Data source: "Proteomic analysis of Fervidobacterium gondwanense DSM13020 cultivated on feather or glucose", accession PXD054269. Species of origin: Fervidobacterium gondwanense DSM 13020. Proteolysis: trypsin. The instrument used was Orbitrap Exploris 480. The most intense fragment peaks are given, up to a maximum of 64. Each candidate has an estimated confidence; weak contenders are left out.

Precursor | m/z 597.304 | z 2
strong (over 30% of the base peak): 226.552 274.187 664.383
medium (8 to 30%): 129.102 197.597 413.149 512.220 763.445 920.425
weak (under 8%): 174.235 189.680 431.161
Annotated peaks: 274.19 = y2 | 413.15 = b4-H2O | 431.16 = b4 | 512.22 = b5-H2O | 664.38 = y5 | 763.45 = y6 | 920.43 = b8
Assignment: [-17.0265]-QSMTVFKDVR, highly likely, 90%
Share of listed intensity explained: 59%
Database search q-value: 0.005
From protein: Monosaccharide ABC transporter substrate-binding protein, CUT2 family (SAMN02745226_00333, A0A1M7RY77)
Position in protein: 286-295
Taxon: Fervidobacterium gondwanense
Measured neutral mass: 1192.593 Da